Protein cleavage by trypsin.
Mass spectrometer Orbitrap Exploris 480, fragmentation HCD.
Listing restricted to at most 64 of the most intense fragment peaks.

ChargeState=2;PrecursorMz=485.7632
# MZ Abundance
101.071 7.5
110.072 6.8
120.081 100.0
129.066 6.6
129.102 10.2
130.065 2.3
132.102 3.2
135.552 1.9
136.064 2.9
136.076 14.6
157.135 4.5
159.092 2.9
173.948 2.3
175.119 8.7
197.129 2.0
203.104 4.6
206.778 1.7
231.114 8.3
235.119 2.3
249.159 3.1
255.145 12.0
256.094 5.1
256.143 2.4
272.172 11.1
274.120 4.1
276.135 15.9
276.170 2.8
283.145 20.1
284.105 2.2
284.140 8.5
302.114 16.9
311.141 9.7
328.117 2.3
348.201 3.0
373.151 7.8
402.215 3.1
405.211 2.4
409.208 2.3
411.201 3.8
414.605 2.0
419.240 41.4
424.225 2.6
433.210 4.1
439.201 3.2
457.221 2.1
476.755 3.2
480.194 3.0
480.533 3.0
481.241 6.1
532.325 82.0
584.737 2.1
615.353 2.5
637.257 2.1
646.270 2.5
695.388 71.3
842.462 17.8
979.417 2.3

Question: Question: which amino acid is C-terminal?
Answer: It is arginine (R).

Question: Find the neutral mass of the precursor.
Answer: 969.512 Da, where the mass equals 2 times (m/z − 1.00728).

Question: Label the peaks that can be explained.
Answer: 175.119 (y(1)+ +R) | 272.172 (y(2)+ +P) | 419.240 (y(3)+ +F) | 532.325 (y(4)+ +L) | 695.388 (y(5)+ +Y) | 348.201 (y(5)++) | 842.462 (y(6)+ +F) | 129.066 (b(2)+ +GA) | 276.135 (b(3)+ +F) | 439.201 (b(4)+ +Y) | 255.145 (y(2)-NH3+) | 402.215 (y(3)-NH3+) | 101.071 (a(2)+) | 411.201 (a(4)+) | 476.755 (precursor-H2O++) | 283.145 (int. FY-CO) | 311.141 (int. FY) | 424.225 (int. FYL) | 120.081 (Imm-F) | 136.076 (Imm-Y)

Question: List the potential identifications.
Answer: GAFYLFPR
ID confidence: 99%

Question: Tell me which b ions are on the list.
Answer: b2, b3 and b4.

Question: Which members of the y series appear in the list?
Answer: y1, y2, y3, y4, y5 and y6.

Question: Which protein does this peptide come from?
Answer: Aspartate aminotransferase (SAMN02745218_02829, A0A1M5DIJ7, Desulfofundulus australicus), residues 328 to 335 (shared; other genes: 2).